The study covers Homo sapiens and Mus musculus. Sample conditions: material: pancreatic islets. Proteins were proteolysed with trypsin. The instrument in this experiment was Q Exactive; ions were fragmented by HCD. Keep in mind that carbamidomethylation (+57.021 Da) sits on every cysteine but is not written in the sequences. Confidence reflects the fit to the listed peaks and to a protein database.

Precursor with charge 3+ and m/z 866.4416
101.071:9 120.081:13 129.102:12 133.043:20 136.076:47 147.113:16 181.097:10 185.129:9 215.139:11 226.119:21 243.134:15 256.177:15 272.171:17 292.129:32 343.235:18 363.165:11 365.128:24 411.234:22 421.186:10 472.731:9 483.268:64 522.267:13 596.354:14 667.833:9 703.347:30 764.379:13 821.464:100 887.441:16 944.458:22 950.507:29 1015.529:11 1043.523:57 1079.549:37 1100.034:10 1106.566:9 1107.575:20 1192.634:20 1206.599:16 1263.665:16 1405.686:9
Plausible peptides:
#1 RVPANYADGVYQALEEPQLPNPR (99%)
Chemical formula: C115H177N33O36
Mass error: -0.2 ppm
Matched intensity: 82%
Cleavages seen: 14 of 22
Taxon: Homo sapiens
Peak assignments:
mz,ion
272.171,y_2
483.268,y_4
596.354,y_5
821.464,y_7
411.234,y_7^2+
950.507,y_8
1079.549,y_9
1192.634,y_10
1263.665,y_11
256.177,b_2
887.441,b_8
944.458,b_9
472.731,b_9^2+
1043.523,b_10
522.267,b_10^2+
1206.599,b_11
667.833,b_12^2+
1405.686,b_13
703.347,b_13^2+
1106.566,b_20^2+
120.081,b_2-17^2+
1015.529,a_10
185.129,internal-AL
215.139,internal-LE-28
226.119,internal-PQ
243.134,internal-LE
292.129,internal-YQ
363.165,internal-YQA
101.071,immonium Q
136.076,immonium Y